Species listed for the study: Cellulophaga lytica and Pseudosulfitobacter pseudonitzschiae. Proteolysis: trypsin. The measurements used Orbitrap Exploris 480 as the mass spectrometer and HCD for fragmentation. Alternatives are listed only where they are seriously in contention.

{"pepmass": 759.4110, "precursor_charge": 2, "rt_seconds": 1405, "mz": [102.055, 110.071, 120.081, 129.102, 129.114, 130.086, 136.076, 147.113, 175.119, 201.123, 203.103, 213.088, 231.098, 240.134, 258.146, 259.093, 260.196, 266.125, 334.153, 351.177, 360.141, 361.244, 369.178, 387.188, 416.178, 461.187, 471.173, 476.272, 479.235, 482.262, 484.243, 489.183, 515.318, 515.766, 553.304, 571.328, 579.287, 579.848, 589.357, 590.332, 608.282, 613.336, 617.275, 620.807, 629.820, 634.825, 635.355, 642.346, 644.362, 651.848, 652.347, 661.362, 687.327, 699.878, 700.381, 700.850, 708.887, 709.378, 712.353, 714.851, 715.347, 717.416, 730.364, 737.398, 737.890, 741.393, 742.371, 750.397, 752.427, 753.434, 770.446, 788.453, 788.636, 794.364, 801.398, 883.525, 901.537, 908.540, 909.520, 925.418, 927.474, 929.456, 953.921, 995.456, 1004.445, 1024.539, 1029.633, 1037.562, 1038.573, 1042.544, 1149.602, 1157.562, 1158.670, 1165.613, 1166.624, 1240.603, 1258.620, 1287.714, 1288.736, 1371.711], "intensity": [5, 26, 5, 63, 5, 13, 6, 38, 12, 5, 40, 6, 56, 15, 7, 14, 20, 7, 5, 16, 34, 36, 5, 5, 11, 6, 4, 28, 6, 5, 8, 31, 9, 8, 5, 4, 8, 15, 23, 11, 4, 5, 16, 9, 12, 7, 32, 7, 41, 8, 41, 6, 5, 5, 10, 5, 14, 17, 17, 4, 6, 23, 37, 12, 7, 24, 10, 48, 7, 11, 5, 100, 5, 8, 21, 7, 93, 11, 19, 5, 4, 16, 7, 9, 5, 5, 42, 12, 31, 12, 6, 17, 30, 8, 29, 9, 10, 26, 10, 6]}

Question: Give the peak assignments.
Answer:
  147.11 y1+ +K
  260.20 y2+ +L
  361.24 y3+ +T
  476.27 y4+ +D
  589.36 y5+ +I
  717.42 y6+ +Q
  788.45 y7+ +A
  901.54 y8+ +L
  1029.63 y9+ +K
  515.32 y9++
  1158.67 y10+ +E
  579.85 y10++
  1287.71 y11+ +E
  644.36 y11++
  708.89 y12++ +E
  231.10 b2+ +TE
  360.14 b3+ +E
  489.18 b4+ +E
  617.28 b5+ +K
  730.36 b6+ +L
  801.40 b7+ +A
  929.46 b8+ +Q
  1042.54 b9+ +I
  1157.56 b10+ +D
  579.29 b10++
  1258.62 b11+ +T
  629.82 b11++
  1371.71 b12+ +L
  129.10 y1-H2O+
  130.09 y1-NH3+
  700.38 y6-NH3+
  770.45 y7-H2O+
  883.53 y8-H2O+
  571.33 y10-NH3++
  635.36 y11-H2O++
  699.88 y12-H2O++
  213.09 b2-H2O+
  471.17 b4-H2O+
  712.35 b6-H2O+
  1024.54 b9-H2O+
  1240.60 b11-H2O+
  620.81 b11-H2O++
  203.10 a2+
  461.19 a4+
  750.40 prec-H2O++
  240.13 internal EK-H2O
  258.15 internal EK
  259.09 internal EE
  369.18 internal EEK-H2O
  387.19 internal EEK
  102.06 immonium E

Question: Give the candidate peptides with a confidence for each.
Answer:
1. TEEEKLAQIDTLK | confident

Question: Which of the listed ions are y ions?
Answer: y1, y2, y3, y4, y5, y6, y7, y8, y9, y10, y11 and y12.

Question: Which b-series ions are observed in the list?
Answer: b2, b3, b4, b5, b6, b7, b8, b9, b10, b11 and b12.

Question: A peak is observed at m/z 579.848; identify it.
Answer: It is y10++ at m/z 579.848: the last 10 residues (EKLAQIDTLK), charge 2+.